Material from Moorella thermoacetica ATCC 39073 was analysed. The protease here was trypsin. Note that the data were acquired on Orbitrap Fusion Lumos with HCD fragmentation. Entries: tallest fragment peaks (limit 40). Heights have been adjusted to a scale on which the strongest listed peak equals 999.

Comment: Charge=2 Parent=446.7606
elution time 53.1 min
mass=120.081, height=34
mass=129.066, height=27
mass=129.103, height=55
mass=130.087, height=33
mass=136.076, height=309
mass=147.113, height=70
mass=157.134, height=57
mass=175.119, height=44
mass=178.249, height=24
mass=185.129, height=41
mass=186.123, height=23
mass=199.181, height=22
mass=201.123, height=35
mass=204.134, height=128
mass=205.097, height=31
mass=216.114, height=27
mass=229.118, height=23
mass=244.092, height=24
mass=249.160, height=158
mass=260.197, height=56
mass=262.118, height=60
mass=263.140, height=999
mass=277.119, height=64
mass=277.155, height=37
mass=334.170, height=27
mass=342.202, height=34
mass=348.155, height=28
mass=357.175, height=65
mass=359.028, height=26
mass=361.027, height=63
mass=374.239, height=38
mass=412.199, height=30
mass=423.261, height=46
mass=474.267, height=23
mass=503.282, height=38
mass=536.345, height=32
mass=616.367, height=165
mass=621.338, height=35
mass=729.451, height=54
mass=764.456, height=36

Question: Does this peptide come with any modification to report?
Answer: No, none.

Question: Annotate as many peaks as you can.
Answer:
mz,ion
147.113,y1
260.197,y2
374.239,y3
503.282,y4
616.367,y5
729.451,y6
277.155,b2
129.103,y1-H2O
130.087,y1-NH3
249.160,a2
357.175,internal-LEN
136.076,imm(Y)

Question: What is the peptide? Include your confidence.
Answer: YLLENLK [confident, 99%]

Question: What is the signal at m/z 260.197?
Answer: m/z 260.197 corresponds to y2, i.e. the last 2 residues (LK), charge 1+.

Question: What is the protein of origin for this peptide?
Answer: Hypoxanthine phosphoribosyltransferase (Moth_2106, Q2RGP1), residues 109 to 115; the same sequence is also encoded elsewhere (other genes: 1).